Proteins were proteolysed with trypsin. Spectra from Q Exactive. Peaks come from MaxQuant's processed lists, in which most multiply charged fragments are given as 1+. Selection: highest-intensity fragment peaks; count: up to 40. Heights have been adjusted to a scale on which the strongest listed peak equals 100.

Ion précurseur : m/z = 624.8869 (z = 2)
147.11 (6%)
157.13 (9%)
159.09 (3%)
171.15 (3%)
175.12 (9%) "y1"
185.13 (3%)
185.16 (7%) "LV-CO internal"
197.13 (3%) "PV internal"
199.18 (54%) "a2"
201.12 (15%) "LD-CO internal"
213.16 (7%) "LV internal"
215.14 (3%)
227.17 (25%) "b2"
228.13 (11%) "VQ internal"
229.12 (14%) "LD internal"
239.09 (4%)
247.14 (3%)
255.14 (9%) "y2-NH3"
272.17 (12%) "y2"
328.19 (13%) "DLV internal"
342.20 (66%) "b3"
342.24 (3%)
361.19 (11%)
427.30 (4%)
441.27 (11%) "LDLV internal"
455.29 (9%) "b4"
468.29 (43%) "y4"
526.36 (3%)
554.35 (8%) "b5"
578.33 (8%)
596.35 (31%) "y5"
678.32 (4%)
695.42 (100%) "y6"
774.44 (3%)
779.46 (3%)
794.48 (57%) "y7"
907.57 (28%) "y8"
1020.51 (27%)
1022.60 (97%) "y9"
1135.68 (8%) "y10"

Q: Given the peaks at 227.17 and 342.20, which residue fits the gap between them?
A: Difference 115.03, in line with aspartate (D) (residue mass 115.03).

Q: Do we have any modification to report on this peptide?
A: No, none.

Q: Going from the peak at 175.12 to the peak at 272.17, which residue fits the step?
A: Subtraction gives 97.05, which matches the residue mass of proline (P) (97.05).

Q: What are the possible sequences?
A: LLDLVVQPVPR - 99%

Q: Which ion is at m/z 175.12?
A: Peak m/z 175.12 -> y1: the last residue (R), charge 1+.

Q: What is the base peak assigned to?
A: The annotation at m/z 695.42 is y6, which stands for the last 6 residues (VQPVPR), charge 1+.

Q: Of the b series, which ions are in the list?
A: b2, b3, b4 and b5.